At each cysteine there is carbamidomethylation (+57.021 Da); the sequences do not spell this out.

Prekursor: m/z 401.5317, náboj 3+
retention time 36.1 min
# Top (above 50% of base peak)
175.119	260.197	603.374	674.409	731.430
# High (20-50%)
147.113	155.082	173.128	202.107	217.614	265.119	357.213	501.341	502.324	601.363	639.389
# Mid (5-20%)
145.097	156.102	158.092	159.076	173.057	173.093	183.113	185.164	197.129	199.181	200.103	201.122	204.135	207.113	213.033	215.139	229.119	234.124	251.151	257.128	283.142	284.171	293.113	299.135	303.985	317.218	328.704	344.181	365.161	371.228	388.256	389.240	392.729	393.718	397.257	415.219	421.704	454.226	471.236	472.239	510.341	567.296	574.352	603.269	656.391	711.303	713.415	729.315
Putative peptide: NFVLDNTDHK (prob. 0.90)
Mods: none
Molecular formula: C52H79N15O18
Mass error: +0.4 ppm
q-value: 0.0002
Protein: Cap-specific mRNA (nucleoside-2'-O-)-methyltransferase 1 (CMTR1, A2VE39)
Protein positions: 347-356
Protein's organism: Bos taurus
Measured neutral mass: 1201.573 Da
Stretches of unproven order: N1-F2, D5-T7
What each peak is:
mz,ion
147.113,y1
729.315,y6
200.103,y3++
234.124,a2
421.704,y7++
284.171,y2
299.135,y5-NH3++
365.161,y6++
471.236,y8++
711.303,y6-H2O

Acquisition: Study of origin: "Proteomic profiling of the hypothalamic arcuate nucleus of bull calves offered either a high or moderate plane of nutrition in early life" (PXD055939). The sample comes from Bos taurus. The sample: material: hypothalamic arcuate nucleus. The digestion used trypsin. Run on Q Exactive HF, fragmented with HCD.